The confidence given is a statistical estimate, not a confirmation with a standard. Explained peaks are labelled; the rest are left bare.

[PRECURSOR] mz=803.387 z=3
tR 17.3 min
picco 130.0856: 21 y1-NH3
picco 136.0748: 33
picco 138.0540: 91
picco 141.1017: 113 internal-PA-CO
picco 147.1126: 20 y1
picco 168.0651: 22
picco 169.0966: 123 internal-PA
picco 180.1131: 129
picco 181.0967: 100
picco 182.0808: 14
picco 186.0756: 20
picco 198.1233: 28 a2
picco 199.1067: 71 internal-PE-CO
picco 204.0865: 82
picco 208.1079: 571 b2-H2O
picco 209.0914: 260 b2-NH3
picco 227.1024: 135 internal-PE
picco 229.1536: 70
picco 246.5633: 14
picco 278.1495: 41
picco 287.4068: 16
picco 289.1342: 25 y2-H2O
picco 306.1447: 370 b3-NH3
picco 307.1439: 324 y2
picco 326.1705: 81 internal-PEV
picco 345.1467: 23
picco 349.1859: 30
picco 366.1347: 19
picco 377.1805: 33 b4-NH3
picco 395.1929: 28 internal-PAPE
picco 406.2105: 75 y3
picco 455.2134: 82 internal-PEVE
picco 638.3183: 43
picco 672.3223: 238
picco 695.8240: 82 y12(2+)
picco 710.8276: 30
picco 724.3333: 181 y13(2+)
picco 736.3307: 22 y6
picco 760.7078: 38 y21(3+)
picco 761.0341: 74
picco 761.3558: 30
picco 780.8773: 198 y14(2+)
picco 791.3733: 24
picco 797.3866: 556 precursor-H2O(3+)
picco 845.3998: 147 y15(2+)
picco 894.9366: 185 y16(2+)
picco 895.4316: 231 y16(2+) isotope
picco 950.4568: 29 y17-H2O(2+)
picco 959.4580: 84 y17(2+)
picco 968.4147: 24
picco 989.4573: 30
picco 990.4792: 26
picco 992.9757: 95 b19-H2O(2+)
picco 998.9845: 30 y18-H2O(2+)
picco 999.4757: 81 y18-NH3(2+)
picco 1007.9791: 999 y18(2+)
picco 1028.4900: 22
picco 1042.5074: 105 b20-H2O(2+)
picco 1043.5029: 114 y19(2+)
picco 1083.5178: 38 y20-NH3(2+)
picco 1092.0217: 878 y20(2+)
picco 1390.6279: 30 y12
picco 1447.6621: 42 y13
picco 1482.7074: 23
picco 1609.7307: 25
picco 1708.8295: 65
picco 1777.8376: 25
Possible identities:
1) QPPAPEVELGPSRGQESNEVC(+57.02)K (prob. 0.99)
Theoretical neutral mass: 2407.1438 Da | Matched intensity: 83% | Neutral mass: 2407.139 Da | Peptide ends: one end was not made by the enzyme | Order taken from the database: P11-E16, S17-E19

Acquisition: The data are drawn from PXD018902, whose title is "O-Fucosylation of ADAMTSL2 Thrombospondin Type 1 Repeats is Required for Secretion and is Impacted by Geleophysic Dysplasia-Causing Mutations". Origin (species): Mus musculus. Experimental condition: strain: HEK293T (expression host); material: purified recombinant ADAMTSL2-Myc-6xHis protein. Protease used: chymotrypsin. Mass spectrometer: Q Exactive. Fragmentation method: HCD.